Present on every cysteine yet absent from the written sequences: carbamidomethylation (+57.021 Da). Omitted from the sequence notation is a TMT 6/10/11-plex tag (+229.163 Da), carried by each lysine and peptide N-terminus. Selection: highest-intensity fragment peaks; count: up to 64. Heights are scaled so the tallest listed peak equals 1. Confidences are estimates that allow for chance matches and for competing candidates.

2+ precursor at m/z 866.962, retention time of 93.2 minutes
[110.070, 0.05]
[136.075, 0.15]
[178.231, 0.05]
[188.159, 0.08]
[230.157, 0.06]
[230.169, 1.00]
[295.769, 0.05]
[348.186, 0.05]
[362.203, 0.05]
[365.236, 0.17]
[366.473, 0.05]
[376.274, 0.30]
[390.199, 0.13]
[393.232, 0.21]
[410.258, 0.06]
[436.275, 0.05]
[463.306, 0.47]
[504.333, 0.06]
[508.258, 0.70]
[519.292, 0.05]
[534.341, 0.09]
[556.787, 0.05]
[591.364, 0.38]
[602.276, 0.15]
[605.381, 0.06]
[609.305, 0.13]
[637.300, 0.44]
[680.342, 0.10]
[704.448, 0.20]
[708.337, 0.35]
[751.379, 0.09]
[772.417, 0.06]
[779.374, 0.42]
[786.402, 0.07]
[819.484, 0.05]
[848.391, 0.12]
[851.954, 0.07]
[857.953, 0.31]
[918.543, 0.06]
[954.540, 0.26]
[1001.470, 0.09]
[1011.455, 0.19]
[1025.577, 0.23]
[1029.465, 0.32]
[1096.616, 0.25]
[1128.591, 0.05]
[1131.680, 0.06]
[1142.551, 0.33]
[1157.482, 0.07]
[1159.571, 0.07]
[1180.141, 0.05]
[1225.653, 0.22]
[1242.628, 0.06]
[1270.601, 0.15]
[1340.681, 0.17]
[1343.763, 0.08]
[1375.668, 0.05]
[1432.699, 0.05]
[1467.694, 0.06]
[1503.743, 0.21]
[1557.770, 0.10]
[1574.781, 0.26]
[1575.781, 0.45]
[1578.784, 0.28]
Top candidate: YDEAASYIQSK, probability 0.99
Molecular formula: C72[13C]8H123N15[15N]2O25
Calculated monoisotopic mass: 1731.9085 Da
Intensity explained: 70%
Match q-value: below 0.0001
Protein: Guanine nucleotide-binding protein G(i) subunit alpha-2 (GNAI2, A0ABI8ARD0)
Organism: Felis catus
Interpreted peaks: 376.274: y1+; 463.306: y2+; 591.364: y3+; 704.448: y4+; 954.540: y6+; 1025.577: y7+; 1096.616: y8+; 1225.653: y9+; 1340.681: y10+; 393.232: b1+; 508.258: b2+; 637.300: b3+; 708.337: b4+; 779.374: b5+; 1029.465: b7+; 1142.551: b8+; 1270.601: b9+; 848.391: b6-H2O+; 1011.455: b7-H2O+; 365.236: a1+; 609.305: a3+; 680.342: a4+; 751.379: a5+; 1001.470: a7+; 857.953: precursor-H2O++; 136.075: Y immonium; 230.169: whole tag

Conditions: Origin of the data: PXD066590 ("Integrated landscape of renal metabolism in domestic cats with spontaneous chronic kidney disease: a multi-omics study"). The sample under study is from Felis catus. The peptides come from proteins digested with trypsin. MS instrument: Orbitrap Fusion Lumos.